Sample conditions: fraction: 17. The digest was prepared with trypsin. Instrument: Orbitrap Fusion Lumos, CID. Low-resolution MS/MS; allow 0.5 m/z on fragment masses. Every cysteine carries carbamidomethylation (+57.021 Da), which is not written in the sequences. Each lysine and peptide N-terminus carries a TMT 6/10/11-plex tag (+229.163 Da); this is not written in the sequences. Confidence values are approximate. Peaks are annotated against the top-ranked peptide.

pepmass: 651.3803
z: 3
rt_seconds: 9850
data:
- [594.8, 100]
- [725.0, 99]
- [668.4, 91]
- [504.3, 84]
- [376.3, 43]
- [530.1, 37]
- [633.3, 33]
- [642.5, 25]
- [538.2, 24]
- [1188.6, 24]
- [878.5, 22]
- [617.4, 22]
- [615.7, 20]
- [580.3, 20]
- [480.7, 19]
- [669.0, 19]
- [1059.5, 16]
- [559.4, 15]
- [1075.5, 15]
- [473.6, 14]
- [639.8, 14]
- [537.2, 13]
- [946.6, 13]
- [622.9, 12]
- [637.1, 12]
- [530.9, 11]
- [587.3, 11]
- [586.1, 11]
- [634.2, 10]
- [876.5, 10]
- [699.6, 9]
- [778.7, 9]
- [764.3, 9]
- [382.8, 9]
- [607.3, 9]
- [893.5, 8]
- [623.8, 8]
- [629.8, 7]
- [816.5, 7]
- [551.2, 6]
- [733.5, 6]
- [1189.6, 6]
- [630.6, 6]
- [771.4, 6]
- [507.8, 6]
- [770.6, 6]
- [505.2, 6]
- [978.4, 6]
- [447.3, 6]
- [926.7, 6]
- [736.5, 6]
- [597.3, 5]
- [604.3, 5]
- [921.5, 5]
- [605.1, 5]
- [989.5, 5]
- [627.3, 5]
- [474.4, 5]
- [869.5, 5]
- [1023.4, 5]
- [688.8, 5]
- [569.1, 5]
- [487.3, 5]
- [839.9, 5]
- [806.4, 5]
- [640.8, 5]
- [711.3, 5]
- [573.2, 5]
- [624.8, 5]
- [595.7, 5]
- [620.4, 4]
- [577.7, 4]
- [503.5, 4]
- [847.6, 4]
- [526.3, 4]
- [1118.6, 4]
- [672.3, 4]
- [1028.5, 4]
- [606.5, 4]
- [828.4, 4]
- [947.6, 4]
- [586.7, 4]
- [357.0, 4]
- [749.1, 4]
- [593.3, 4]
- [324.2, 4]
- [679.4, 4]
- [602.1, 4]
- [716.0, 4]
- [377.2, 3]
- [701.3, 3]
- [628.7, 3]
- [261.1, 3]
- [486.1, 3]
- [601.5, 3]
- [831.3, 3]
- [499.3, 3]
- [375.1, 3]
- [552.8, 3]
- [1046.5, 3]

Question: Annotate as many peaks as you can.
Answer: 376.3: y1 | 504.3: y2 | 764.3: y4 | 382.8: y4^2+ | 893.5: y5 | 604.3: b3 | 946.6: b6 | 473.6: b6^2+ | 1059.5: b7 | 530.1: b7^2+ | 1188.6: b8 | 594.8: b8^2+ | 668.4: b9^2+ | 725.0: b10^2+ | 876.5: y5-NH3 | 587.3: b3-NH3 | 586.1: b8-H2O^2+ | 617.4: y3 or y8^2+ | 377.2: y1 13C | 505.2: y2 13C | 947.6: b6 13C | 1189.6: b8 13C

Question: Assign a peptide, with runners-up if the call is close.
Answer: {"NLFDNLIEFLQK": "confident"}

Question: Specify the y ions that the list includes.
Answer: y1, y2, y4 and y5.